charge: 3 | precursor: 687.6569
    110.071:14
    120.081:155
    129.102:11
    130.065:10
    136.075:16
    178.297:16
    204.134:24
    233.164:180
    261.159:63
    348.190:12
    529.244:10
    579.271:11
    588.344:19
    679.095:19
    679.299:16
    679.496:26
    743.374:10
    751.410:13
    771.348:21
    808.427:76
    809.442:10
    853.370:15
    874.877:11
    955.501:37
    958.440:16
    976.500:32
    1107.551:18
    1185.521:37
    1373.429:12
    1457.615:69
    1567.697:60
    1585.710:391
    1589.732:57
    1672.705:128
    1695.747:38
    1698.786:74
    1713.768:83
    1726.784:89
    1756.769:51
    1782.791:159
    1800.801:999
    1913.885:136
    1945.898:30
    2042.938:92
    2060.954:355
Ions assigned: 1800.801 (y16); 1585.710 (y14); 2060.954 (prec); 233.164 (a2); 1782.791 (y16-H2O); 120.081 (imm F); 1913.885 (y17); 1726.784 (b15); 1713.768 (y15); 1698.786 (a15); 261.159 (b2); 1567.697 (y14-H2O); 1589.732 (b14); 1695.747 (y15-H2O); 1185.521 (b10); 204.134 (y2); 110.071 (imm H); 348.190 (b3); 129.102 (y1-H2O)
Leading candidate: FLSQPFQVAEVFTGHMGK plus a calcium ion in place of two protons (+37.947 Da), site not determined [possible, 40%]; alternatively something unlisted [possible, 60%]

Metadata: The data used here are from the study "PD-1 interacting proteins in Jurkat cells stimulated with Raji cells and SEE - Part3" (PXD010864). The specimen is from Homo sapiens. Affinity purification-mass spectrometry of Twin-Strep-tagged PD-1 expressed in Jurkat T cells to define the PD-1 interactome after contact with Raji B cells, with or without PD-L1 and the superantigen SEE. Cells were lysed before or 2 and 5 min after contact, with untagged PD-1 Jurkat cells as specificity controls, in three biological replicates. The runs here are peak lists from data-dependent runs used for spectral library building. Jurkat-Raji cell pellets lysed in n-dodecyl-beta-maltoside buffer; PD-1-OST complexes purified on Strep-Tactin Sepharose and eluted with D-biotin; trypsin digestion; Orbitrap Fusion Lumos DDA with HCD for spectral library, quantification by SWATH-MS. Conditions of this sample: strain: Jurkat T cells with Raji B cells; material: cell lysate; extract: Strep-Tactin affinity purification of PD-1 complexes. Proteins were cut into peptides with trypsin. The experiment used Orbitrap Fusion Lumos as its mass spectrometer. Fragment m/z values are singly charged equivalents where a charge could be assigned, and as recorded otherwise.